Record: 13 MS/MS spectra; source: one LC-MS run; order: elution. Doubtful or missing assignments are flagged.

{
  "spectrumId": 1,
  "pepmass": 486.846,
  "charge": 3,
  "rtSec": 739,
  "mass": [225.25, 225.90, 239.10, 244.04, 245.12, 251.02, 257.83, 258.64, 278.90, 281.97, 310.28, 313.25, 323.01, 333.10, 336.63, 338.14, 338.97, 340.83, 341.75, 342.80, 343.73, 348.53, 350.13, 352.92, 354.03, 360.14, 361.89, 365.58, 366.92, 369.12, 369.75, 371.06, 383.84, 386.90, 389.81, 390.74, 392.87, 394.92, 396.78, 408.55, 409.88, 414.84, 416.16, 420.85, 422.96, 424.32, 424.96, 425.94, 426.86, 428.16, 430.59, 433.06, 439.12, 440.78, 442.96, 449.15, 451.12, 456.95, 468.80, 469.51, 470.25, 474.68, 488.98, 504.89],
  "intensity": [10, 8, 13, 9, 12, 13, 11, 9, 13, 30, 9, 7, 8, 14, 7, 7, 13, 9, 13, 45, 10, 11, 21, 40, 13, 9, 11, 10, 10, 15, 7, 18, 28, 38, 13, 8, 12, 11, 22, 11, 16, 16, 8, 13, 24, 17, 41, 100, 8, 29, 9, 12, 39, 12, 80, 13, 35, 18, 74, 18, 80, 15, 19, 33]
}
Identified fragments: none made
Match: no reliable match

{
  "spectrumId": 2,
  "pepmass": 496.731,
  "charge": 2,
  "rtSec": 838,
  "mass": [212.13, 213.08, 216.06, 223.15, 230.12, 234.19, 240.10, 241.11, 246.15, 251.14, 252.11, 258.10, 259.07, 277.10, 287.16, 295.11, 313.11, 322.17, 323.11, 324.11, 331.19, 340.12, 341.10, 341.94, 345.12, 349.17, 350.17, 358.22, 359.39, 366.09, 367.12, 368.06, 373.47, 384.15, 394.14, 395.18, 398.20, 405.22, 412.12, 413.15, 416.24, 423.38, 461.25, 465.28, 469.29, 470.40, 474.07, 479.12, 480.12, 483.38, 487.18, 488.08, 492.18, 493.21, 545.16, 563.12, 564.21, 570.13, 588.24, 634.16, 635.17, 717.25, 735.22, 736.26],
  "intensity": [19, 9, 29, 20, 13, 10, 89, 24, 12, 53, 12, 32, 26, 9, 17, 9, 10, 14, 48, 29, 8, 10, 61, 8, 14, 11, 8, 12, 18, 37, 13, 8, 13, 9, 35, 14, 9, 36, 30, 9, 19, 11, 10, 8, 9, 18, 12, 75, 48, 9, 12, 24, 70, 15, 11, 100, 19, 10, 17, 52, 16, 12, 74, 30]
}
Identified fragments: 277.10 = y2, 405.22 = y3, 492.18 = y4, 563.12 = y5, 634.16 = y6, 735.22 = y7, 258.10 = b2, 588.24 = b6, 240.10 = b2-18, 341.10 = b3-18, 412.12 = b4-18, 570.13 = b6-18, 230.12 = a2, 331.19 = a3, 413.15 = b4-18 isotope, 493.21 = y4 isotope, 564.21 = y5 isotope, 635.17 = y6 isotope, 736.26 = y7 isotope
Match: EQTAASKEE
ID confidence: 0.95
Competing matches: none
Molecular formula: C39H65N11O19
Calculated mass: 991.4458 Da
Explained intensity: 45%
Bond coverage: 6 of 8
Source protein: Uncharacterized membrane protein YceF (yceF, O34447)
Residues the ladder does not order: E1-Q2

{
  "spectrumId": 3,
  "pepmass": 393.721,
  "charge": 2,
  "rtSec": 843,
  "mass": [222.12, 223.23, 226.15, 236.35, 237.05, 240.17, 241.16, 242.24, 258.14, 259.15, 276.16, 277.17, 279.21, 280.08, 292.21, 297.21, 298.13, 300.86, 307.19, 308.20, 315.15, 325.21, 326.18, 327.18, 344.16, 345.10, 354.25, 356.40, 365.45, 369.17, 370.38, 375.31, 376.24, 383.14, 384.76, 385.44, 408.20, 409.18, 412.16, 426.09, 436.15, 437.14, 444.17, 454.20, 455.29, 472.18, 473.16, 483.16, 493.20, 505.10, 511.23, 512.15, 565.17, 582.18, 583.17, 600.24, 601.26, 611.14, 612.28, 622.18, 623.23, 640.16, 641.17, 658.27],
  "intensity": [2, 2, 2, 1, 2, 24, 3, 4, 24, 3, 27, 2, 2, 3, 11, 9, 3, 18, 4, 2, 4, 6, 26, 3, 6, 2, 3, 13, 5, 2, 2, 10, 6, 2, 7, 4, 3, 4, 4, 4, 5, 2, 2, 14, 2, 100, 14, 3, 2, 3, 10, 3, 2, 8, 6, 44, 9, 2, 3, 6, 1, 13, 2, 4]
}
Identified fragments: 276.16 = y2, 375.31 = y3, 472.18 = y4, 600.24 = y5, 300.86 = y5^2, 315.15 = b3, 412.16 = b4, 511.23 = b5, 640.16 = b6, 258.14 = y2-18, 454.20 = y4-18, 297.21 = b3-18, 493.20 = b5-18, 622.18 = b6-18, 455.29 = y4-18 isotope, 473.16 = y4 isotope, 512.15 = b5 isotope, 601.26 = y5 isotope, 641.17 = b6 isotope
Match: GEKPVEK
ID confidence: 0.95
Competing matches: none
Molecular formula: C34H59N9O12
Calculated mass: 785.4283 Da
Explained intensity: 60%
Bond coverage: 5 of 6
Source protein: GTP cyclohydrolase FolE2 (folE2, P94398)
Residues the ladder does not order: G1-E2

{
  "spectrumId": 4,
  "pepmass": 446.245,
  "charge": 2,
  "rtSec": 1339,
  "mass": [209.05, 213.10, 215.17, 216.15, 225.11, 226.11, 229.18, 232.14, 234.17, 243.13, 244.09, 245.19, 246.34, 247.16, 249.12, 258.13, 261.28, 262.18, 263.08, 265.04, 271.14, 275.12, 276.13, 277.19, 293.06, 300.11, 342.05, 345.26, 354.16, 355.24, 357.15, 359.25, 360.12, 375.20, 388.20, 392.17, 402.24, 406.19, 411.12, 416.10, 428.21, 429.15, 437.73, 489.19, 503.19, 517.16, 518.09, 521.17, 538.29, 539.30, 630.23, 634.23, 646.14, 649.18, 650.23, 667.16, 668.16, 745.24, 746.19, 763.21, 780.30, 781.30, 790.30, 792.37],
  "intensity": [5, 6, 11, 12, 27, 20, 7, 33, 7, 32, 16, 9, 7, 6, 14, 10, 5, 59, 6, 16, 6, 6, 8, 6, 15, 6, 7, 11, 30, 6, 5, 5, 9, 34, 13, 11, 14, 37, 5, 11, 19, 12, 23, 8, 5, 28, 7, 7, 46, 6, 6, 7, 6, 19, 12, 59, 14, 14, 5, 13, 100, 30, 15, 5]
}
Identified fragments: 375.20 = y3, 359.25 = b4, 517.16 = b6, 646.14 = b7, 745.24 = b8, 229.18 = y2-17, 357.15 = y3-18, 518.09 = b6 isotope, 746.19 = b8 isotope
Match: SGTITGEVK
ID confidence: 0.65
Competing matches: none of these (prob. 0.35)

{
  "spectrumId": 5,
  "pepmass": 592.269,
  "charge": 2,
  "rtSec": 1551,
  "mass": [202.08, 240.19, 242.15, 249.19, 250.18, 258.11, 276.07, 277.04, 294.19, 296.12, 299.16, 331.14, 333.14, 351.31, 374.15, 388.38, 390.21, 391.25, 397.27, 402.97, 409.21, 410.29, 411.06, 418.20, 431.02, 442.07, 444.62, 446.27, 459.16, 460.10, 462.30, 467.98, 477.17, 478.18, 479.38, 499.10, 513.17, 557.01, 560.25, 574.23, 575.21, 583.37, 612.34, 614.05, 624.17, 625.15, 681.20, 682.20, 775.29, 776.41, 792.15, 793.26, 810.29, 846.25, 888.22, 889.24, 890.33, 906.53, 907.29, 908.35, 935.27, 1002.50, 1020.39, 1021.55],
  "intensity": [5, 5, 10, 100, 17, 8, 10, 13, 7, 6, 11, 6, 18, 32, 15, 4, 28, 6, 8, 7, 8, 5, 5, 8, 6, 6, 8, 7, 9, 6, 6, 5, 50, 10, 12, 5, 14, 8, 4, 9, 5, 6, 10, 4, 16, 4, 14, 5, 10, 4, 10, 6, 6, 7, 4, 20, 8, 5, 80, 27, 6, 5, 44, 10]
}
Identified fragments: none made
Match: not identified

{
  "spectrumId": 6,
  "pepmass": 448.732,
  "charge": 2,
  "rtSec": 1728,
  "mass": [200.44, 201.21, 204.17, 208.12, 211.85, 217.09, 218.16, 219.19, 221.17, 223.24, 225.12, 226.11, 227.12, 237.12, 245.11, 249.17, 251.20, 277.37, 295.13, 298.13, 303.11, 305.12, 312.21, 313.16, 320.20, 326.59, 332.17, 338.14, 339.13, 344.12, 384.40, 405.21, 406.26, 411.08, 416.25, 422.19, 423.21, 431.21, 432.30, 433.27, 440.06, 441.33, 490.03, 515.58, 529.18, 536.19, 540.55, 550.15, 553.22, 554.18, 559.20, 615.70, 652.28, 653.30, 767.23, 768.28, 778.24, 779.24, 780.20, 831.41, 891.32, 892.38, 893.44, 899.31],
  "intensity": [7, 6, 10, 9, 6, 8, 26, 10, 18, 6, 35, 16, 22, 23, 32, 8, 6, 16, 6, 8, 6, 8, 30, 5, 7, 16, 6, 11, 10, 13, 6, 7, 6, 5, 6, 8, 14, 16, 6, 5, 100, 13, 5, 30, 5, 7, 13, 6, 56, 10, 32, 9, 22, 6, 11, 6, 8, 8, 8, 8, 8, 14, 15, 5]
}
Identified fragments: none made
Match: no confident match

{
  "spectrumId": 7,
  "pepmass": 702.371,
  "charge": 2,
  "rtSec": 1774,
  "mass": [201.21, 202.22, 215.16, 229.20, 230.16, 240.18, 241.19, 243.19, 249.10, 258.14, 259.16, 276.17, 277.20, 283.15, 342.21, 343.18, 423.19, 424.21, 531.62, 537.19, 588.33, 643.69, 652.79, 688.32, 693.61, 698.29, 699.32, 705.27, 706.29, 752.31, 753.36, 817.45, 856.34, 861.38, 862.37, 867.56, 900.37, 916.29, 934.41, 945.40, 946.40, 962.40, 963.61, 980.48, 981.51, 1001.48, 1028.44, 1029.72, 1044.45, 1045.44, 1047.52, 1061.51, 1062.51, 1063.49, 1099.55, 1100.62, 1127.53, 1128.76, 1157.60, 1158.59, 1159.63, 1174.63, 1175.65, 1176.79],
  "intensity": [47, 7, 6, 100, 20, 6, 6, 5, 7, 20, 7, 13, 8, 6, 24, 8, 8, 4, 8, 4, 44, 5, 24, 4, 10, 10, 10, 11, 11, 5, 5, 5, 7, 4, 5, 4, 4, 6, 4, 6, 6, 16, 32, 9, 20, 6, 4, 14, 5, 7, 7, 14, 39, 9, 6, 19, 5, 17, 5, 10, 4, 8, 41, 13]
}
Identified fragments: 705.27 = y5, 963.61 = y8, 1062.51 = y9, 1175.65 = y10, 588.33 = y10^2, 229.20 = b2, 342.21 = b3, 688.32 = y5-17, 945.40 = y8-18, 1044.45 = y9-18, 1045.44 = y9-17, 1157.60 = y10-18, 1158.59 = y10-17, 423.19 = b4-18, 201.21 = a2, 693.61 = prec-18^2, 1063.49 = y9 isotope, 1159.63 = y10-17 isotope, 1176.79 = y10 isotope
Match: IDIVSNGQWFPK
ID confidence: 0.35
Competing matches: none of these (prob. 0.65)

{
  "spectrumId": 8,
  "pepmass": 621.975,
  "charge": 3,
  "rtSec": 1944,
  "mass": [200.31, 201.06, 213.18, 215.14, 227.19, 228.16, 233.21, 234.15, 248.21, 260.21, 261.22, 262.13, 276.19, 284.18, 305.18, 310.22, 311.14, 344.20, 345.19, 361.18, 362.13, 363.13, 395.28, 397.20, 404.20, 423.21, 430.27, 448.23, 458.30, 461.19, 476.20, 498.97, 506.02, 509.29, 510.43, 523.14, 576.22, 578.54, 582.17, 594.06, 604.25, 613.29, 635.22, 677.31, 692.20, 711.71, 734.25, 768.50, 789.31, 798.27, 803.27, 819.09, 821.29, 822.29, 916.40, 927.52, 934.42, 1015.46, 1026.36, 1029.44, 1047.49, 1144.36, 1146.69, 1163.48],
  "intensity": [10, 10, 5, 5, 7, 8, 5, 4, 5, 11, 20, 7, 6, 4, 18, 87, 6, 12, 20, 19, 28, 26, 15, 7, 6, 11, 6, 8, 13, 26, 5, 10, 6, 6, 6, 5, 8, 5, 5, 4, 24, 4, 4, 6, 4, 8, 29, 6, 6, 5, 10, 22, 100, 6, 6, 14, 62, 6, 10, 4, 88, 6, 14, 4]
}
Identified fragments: none made
Match: not identified

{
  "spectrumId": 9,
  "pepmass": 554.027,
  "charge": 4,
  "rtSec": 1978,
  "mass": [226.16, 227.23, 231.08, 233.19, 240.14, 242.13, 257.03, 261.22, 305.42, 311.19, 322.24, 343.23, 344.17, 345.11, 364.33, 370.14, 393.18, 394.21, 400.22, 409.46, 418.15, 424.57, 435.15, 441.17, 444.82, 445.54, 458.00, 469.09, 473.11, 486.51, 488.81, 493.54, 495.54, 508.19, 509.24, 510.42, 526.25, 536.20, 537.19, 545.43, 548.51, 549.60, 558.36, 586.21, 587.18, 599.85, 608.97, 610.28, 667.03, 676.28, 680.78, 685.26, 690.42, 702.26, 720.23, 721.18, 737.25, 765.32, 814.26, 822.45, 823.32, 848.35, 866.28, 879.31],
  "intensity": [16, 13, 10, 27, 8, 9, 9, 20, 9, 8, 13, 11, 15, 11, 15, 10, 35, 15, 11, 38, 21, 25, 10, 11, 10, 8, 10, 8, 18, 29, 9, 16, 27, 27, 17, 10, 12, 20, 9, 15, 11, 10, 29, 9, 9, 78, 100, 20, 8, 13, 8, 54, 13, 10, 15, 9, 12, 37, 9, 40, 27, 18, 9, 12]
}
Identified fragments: none made
Match: unassigned

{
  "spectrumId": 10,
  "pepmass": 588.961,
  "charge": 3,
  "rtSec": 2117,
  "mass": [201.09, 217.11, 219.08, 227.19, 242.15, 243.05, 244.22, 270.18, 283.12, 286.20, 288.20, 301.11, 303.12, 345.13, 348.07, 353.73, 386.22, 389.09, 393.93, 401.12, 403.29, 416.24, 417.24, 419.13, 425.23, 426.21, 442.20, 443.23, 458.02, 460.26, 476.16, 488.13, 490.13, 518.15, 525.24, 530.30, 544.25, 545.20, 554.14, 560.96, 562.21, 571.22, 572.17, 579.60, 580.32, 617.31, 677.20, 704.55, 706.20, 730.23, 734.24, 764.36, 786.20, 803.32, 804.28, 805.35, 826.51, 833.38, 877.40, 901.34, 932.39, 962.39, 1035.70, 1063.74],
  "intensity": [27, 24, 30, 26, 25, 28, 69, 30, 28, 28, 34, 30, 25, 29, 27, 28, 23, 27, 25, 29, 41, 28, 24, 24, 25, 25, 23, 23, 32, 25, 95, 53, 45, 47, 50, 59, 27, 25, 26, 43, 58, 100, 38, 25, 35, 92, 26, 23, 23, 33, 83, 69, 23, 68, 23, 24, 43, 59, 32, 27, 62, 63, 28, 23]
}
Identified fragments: 303.12 = y2, 416.24 = y3, 530.30 = y4, 617.31 = y5, 803.32 = y6, 932.39 = y7, 826.51 = y13^2, 571.22 = b5, 286.20 = b5^2, 734.24 = b6, 833.38 = b7, 962.39 = b8, 572.17 = b5 isotope, 804.28 = y6 isotope
Match: IADRDYVEWSNLQR
ID confidence: 0.99
Competing matches: none
Molecular formula: C77H117N23O25
Calculated mass: 1763.8591 Da
Explained intensity: 32%
Bond coverage: 9 of 13
Source protein: Sulfur carrier protein ThiS adenylyltransferase (thiF, O31619)
Residues the ladder does not order: A2-D5, Q13-R14

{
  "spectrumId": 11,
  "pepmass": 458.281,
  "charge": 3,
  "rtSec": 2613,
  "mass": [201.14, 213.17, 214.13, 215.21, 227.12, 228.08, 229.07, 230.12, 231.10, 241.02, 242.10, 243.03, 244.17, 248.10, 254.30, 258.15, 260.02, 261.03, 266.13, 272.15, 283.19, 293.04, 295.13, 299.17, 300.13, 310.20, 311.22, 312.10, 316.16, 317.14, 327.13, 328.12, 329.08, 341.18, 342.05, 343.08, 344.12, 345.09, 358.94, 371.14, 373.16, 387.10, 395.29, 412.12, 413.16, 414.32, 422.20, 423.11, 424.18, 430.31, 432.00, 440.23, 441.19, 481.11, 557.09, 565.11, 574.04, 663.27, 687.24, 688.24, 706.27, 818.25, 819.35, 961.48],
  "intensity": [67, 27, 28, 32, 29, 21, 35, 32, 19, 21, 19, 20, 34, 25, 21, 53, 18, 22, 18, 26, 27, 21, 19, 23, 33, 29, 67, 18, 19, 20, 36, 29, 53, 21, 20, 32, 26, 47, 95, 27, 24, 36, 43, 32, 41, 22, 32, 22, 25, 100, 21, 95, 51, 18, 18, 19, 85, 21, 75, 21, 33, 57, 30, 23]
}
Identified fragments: 422.20 = y3, 663.27 = y5, 424.18 = y7^2, 961.48 = y8, 574.04 = y10^2, 227.12 = b2, 412.12 = b4, 299.17 = b6^2, 266.13 = b3-18
Match: LIGQNALQLFKK
ID confidence: 0.40
Competing matches: none of these (prob. 0.60)

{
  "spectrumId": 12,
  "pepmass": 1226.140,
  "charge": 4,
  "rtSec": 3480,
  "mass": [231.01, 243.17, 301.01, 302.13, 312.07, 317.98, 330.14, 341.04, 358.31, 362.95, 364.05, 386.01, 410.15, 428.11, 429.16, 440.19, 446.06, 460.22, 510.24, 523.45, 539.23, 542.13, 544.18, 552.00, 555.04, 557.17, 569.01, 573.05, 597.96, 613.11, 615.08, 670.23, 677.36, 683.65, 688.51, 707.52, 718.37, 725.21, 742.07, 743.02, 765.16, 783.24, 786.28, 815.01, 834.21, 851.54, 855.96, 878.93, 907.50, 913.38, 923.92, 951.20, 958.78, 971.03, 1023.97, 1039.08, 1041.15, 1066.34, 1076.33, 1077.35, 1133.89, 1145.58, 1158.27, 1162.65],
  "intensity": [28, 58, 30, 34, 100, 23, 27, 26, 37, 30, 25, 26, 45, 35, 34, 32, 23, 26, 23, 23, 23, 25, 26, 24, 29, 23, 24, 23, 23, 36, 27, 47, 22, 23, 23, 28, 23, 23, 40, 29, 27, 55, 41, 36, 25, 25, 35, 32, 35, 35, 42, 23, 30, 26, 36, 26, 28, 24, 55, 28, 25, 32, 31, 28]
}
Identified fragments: none made
Match: none found

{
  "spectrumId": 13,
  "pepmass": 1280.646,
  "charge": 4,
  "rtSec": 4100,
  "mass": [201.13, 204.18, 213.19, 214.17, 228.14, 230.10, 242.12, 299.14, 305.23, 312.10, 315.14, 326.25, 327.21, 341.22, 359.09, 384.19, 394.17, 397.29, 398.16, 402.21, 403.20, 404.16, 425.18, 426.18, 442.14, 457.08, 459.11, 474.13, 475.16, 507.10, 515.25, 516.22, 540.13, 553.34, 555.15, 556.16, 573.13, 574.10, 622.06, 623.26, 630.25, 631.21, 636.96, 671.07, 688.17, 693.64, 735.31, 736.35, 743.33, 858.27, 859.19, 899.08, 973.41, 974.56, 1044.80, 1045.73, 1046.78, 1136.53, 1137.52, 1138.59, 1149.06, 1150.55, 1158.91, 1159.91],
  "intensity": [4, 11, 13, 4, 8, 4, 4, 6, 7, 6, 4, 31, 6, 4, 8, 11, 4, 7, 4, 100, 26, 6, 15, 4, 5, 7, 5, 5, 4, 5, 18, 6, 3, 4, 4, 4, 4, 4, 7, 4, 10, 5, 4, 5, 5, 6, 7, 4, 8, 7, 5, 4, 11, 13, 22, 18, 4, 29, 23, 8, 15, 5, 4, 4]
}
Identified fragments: none made
Match: unassigned

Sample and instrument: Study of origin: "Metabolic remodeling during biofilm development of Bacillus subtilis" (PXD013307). Sample from Bacillus subtilis subsp. subtilis NCIB 3610 = ATCC 6051 = DSM 10. The sample: strain: NCIB 3610; material: pellicle biofilm cells; time: 28 h. Proteins were cut into peptides with trypsin. Fragmentation method: HCD. Fragment masses are of low resolution, good to about 0.5 m/z.